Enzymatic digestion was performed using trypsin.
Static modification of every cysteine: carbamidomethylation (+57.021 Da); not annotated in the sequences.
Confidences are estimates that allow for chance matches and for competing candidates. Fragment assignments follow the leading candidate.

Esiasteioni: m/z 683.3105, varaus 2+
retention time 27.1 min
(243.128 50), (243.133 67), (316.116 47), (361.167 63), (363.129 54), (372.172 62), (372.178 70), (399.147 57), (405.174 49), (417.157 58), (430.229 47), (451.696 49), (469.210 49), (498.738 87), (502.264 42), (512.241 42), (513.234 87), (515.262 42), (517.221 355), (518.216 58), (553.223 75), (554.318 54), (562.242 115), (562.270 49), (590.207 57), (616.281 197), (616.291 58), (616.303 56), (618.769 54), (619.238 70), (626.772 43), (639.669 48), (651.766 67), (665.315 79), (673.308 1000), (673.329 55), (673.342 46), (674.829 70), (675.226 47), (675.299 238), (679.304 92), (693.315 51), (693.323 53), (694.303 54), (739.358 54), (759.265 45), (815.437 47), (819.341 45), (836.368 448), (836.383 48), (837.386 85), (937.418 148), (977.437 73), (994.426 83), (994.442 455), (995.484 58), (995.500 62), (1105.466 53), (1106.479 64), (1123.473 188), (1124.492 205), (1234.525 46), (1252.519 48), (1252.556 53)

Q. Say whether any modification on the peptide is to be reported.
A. Yes; phosphorylation on Y10.

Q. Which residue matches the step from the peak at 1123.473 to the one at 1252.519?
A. Peak-to-peak difference 129.046; matches glutamate (E), residue mass 129.043.

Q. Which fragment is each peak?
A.
y3 +VY[Phospho]R 517.221
y4 +V 616.281
y5 +G 673.308
y6 +Y 836.368
y7 +T 937.418
y7²⁺ 469.210
y8 +G 994.442
y9 +E 1123.473
y9²⁺ 562.242
y10 +E 1252.519
y10²⁺ 626.772
b2 +IE 243.133
b3 +E 372.178
b6 +GTY 693.315
y6-NH3 819.341
y9-H2O 1105.466
y10-H2O 1234.525
b5-H2O 512.241
b6-H2O 675.299
a6 665.315
int. EEGT 417.157
y9-H2O M+1 1106.479

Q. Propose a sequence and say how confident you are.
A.
  IEEGTYGVVY[Phospho]R | 99%

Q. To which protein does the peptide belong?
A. Cyclin-dependent kinase 11A (CDK11A, Q9UQ88), residues 432 to 442 (shared; other genes: 1).

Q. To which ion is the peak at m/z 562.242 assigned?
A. You are looking at y9²⁺ at m/z 562.242, which corresponds to the last 9 residues (EGTYGVVYR), charge 2+.

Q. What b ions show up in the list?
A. b2, b3 and b6.